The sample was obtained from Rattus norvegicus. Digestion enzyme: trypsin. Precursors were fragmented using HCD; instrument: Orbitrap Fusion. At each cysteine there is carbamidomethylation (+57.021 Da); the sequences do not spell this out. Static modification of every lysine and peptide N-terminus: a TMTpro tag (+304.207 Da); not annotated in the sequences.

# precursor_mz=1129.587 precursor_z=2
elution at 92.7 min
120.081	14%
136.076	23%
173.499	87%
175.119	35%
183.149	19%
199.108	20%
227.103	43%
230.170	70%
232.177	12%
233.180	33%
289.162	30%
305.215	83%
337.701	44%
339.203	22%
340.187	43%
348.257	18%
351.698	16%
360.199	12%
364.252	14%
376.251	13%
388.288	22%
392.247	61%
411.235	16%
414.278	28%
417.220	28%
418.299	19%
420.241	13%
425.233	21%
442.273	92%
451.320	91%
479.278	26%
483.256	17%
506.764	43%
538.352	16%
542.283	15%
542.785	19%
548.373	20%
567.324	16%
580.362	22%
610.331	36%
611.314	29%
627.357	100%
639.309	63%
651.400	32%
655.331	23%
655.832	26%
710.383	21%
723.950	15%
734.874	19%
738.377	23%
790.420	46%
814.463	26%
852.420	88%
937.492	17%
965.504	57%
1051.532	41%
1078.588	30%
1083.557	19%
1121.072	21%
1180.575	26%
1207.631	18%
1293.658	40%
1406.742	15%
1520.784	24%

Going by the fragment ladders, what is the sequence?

The precursor appears at m/z 1129.587 with charge 2+; its neutral mass is 2257.159 Da.

Series: y; read from: C-terminus; start: water plus a proton (19.018):
y1 175.119: +156.101 = R
y? 289.162: +114.043 = perhaps N, or G + G
y? 417.220: +128.058 = Q
y? 627.357: +210.137 = a gap that could be L/I + P
y? 790.420: +163.063 = Y
y? 937.492: +147.072 = F
y? 1051.532: +114.040 = N
y? 1180.575: +129.043 = E
y? 1293.658: +113.083 = L/I
y? 1406.742: +113.084 = L/I
y? 1520.784: +114.042 = N
Spacing between the final y ion and MH+: 737.38 = a gap, left open

The b-ion series, read from the N-terminus, with a start of 1.007 (one proton):
b1 392.247: +391.240 = S with the terminal +304.21
b2 479.278: +87.031 = S
b3 639.309: +160.031 = C(+57.02)
b4 738.377: +99.068 = V
b5 852.420: +114.043 = N
b6 965.504: +113.084 = L/I
b7 1078.588: +113.084 = L/I
b8 1207.631: +129.043 = E

That gives SSCVNLLENFY[210.137 Da]Q[114.043 Da]R; these steps do not settle the rest. Read L as L or I.

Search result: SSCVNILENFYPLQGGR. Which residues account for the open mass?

210.137: PL, 210.137 by calculation
114.043: GG, 114.043 by calculation
The whole peptide comes to 2257.149 Da, against 2257.159 measured.

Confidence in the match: 0.90
Matched peaks:
* 120.081 = immonium F
* 136.076 = immonium Y
* 175.119 = y1+
* 289.162 = y3+
* 305.215 = intact tag
* 339.203 = int(PLQ)
* 364.252 = a1+
* 392.247 = b1+
* 417.220 = y4+
* 479.278 = b2+
* 610.331 = y6-NH3+
* 611.314 = a3+
* 627.357 = y6+
* 639.309 = b3+
* 710.383 = a4+
* 738.377 = b4+
* 790.420 = y7+
* 852.420 = b5+
* 937.492 = y8+
* 965.504 = b6+
* 1051.532 = y9+
* 1078.588 = b7+
* 1121.072 = precursor-NH3++
* 1180.575 = y10+
* 1207.631 = b8+
* 1293.658 = y11+
* 1406.742 = y12+
* 1520.784 = y13+